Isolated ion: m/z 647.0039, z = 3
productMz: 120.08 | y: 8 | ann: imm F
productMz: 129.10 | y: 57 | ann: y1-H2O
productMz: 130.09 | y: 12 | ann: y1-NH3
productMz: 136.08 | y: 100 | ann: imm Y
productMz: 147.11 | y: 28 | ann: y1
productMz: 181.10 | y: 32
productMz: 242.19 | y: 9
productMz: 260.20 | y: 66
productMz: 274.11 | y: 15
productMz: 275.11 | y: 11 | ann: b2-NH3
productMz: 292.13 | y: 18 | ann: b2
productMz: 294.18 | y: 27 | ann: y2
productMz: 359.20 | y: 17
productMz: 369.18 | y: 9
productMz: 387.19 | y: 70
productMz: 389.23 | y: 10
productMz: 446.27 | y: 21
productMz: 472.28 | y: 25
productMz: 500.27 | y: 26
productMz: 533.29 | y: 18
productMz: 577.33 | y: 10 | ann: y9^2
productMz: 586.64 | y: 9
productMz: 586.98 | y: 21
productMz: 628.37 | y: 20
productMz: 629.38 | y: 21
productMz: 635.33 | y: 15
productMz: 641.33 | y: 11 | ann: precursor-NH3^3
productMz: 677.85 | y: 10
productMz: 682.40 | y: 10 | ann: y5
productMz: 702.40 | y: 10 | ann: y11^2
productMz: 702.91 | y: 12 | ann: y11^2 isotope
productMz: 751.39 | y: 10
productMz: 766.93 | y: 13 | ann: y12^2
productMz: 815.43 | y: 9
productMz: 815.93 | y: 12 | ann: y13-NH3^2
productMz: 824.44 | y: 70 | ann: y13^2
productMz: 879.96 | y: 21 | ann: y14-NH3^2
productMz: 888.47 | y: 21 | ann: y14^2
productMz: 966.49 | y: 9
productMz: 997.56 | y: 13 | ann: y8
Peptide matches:
  YQDELHRPAFPYKFK (almost certain)
Calculated mass: 1937.9788 Da
Error: +5.7 ppm
Matched intensity: 51%
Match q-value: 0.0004
Measured neutral mass: 1937.990 Da
Order not shown by the fragments: L5-H6, P8-F10, P11-K13

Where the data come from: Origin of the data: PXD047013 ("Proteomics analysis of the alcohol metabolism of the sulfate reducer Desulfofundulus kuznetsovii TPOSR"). Sample source (organism): Desulfofundulus sp. TPOSR. Sample details: strain: TPOSR (DSM 110707); genome: GCF_011393055.1; material: cells; time: mid-exponential phase. The proteins underwent trypsin digestion. Instrument: Orbitrap Exploris 480, HCD.